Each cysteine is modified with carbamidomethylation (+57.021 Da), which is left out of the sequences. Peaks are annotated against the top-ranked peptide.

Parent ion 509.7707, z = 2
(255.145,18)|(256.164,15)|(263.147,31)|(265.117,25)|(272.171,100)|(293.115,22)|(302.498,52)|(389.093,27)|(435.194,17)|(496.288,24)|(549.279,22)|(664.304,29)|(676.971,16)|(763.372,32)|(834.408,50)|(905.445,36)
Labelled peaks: y2-NH3 (255.145) | b3 (256.164) | y2 (272.171) | y4 (549.279) | y5 (664.304) | y6 (763.372) | y7 (834.408) | y8 (905.445)
Sequence: IAAVDYNPR
Assignment confidence: firm
Mods: none
Elemental formula: C45H71N13O14
Calculated mass: 1017.5243 Da
Mass error: +2.5 ppm
Share of listed intensity explained: 59%
Backbone bonds with an ion: 6 of 8
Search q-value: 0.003
Residues whose order the peaks leave open: Y6-N7, P8-R9

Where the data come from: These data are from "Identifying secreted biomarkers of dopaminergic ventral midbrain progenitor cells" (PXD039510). Sample species: Homo sapiens. Sample conditions: method: label-free LC-MS/MS, Q Exactive HF-X. Protein digestion was performed with trypsin. Spectra were acquired by HCD fragmentation.